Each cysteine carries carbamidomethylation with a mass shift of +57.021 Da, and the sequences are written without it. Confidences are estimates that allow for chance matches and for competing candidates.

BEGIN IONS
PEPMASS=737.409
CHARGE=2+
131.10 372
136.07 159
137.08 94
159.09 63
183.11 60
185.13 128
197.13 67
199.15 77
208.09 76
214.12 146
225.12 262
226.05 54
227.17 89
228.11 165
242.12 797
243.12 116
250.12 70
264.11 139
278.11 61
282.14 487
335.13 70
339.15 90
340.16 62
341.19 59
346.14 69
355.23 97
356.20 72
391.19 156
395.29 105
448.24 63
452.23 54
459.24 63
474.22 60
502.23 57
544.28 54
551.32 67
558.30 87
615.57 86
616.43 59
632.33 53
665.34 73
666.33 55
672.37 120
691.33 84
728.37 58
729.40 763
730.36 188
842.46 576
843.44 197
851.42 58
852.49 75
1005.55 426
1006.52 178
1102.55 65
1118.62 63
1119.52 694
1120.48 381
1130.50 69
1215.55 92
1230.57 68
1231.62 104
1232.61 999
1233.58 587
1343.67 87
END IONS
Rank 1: LQLNYLGNYIPR[Label:13C(6)15N(4)]
Match confidence: very high, 99%
Modified residues: a heavy SILAC label on R12
Explained intensity: 71%
Protein: Procollagen-lysine,2-oxoglutarate 5-dioxygenase 1 (PLOD1, Q02809)
Position in protein: 248-259
Protein's organism: Homo sapiens
Observed mass: 1472.803 Da
Order not shown by the fragments: L1-Q2
Identified fragments: 136.07: imm Y, 185.13: y1, 214.12: a2, 225.12: b2-NH3, 242.12: b2, 264.11: y2-H2O, 282.14: y2, 355.23: b3, 395.29: y3, 452.23: b4-NH3, 558.30: y4, 632.33: b5, 672.37: y5, 729.40: y6, 730.36: y6 M+1, 842.46: y7, 843.44: y7 M+1, 1005.55: y8, 1006.52: y8 M+1, 1102.55: y9-NH3, 1119.52: y9, 1120.48: y9 M+1, 1215.55: y10-NH3, 1232.61: y10, 1233.58: y10 M+1, 1343.67: y11-NH3

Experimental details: Sample organism: Homo sapiens. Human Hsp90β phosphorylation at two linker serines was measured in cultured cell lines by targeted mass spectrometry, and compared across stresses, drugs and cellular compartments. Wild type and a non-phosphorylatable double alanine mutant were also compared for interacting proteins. Spectra from Orbitrap Fusion. MS2 resolution: low (0.5 m/z tolerance).